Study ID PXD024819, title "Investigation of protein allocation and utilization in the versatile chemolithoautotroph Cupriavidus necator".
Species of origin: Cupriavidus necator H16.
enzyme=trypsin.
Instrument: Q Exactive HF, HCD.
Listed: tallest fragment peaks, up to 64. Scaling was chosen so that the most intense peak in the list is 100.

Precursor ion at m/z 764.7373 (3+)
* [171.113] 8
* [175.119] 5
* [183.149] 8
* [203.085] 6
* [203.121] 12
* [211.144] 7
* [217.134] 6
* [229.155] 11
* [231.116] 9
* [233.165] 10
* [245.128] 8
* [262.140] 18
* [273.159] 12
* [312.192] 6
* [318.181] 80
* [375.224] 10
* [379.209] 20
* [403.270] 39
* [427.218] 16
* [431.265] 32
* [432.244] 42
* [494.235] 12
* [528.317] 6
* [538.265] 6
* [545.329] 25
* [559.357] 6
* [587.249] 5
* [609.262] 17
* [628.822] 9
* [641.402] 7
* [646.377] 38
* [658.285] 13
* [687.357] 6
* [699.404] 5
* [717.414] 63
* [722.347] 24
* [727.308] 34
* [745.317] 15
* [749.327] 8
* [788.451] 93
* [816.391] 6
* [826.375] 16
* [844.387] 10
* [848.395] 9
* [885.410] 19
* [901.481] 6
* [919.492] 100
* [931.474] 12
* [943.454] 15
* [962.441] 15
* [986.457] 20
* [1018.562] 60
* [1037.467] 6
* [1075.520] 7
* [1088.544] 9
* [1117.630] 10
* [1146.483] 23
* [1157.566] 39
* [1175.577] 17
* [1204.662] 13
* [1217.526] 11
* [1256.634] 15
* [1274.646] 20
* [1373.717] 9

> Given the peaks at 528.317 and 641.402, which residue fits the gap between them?
A residue mass of 113.084, that of leucine or isoleucine (L/I), matches the observed gap of 113.085.

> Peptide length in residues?
Its length is 22 residues.

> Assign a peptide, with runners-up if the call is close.
IGFIPLTDC(+57.02)ASVVMAATLGLDK (0.99)

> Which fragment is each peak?
b2 171.11, internal IP-CO 183.15, internal MA 203.09, internal VM-CO 203.12, internal IP 211.14, internal VM 231.12, y2 262.14, internal PLT 312.19, b3 318.18, y3 375.22, a4 403.27, internal PLTD 427.22, b4 431.27, y4 432.24, b5 528.32, y5 545.33, internal PLTDC(+57.02) 587.25, b6 641.40, y6 646.38, internal PLTDC(+57.02)A 658.29, y7-H2O 699.40, y7 717.41, y8 788.45, y9-H2O 901.48, y9 919.49, y18++ 931.47, y10 1018.56, b10 1088.54, y11 1117.63, b11-H2O 1157.57, b11 1175.58, y12 1204.66, b12-H2O 1256.63, b12 1274.65, b13 1373.72

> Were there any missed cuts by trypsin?
No missed sites.

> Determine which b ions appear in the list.
b2, b3, b4, b5, b6, b10, b11, b12 and b13.